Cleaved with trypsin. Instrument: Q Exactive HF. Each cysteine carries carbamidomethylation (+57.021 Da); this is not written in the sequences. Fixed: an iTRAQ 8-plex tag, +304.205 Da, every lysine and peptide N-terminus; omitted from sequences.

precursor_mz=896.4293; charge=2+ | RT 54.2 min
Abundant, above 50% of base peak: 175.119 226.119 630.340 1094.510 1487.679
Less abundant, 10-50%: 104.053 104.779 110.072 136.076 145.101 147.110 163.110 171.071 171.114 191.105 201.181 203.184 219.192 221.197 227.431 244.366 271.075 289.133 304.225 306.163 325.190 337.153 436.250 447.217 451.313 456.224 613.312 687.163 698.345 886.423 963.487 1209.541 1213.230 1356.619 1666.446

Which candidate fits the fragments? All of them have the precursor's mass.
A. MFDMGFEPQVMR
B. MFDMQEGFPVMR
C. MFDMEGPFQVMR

MFDMGFEPQVMR, candidate A. For the b and y ions, the match counts are 10 for A, 8 for B and 8 for C.

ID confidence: firm
Ions assigned:
104.053 M immonium
175.119 y1
226.119 int(PQ)
289.133 y2-17
306.163 y2
325.190 int(PQV)
436.250 b1
613.312 y5-17
630.340 y5
698.345 b3
886.423 b5
963.487 y8
1094.510 y9
1209.541 y10
1356.619 y11